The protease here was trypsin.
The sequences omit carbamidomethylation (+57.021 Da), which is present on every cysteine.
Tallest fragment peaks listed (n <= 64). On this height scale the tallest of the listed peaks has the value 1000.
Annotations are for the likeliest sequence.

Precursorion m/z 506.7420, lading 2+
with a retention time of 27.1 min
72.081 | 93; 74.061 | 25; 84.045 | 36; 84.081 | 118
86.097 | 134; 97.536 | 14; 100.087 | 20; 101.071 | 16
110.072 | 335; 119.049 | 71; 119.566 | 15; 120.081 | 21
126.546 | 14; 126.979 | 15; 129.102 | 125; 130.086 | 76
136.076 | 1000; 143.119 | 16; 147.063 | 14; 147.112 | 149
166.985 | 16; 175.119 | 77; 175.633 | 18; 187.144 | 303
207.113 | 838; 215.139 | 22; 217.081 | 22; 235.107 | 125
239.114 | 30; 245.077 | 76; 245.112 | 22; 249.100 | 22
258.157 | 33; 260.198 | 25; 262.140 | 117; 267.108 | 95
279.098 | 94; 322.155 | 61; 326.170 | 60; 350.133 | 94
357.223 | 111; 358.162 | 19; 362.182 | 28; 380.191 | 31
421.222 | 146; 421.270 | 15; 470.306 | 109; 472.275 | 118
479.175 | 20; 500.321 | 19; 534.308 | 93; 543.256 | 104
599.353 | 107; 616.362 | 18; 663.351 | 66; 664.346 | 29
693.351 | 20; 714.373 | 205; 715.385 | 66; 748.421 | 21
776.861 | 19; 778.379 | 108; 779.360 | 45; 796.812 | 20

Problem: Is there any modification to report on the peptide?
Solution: Yes, the peptide carries oxidation on M7.

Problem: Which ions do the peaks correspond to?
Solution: 175.119 y1 +R, 322.155 y2 +M(+15.99), 421.222 y3 +V, 534.308 y4 +I, 663.351 y5 +E, 778.379 y6 +D, 235.107 b2 +AY, 350.133 b3 +D, 479.175 b4 +E, 258.157 y2-CH4SO, 357.223 y3-CH4SO, 470.306 y4-CH4SO, 599.353 y5-CH4SO, 207.113 a2, 217.081 internal DE-CO, 245.077 internal DE, 279.098 internal YD, 358.162 internal DEI, 72.081 imm V, 84.045 imm E-H2O, 86.097 imm L/I, 136.076 imm Y

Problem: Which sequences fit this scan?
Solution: AYDEIVM(+15.99)R
ID confidence: almost certain

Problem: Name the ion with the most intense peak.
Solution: You are looking at imm Y at m/z 136.076, which corresponds to the immonium ion of tyrosine.

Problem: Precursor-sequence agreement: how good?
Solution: The expected m/z is 506.7420, making the error -0.1 ppm.

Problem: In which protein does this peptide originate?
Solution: Thiaminase II (tenA, A0AAE7P8M3, Helicobacter pylori), residues 62 to 69.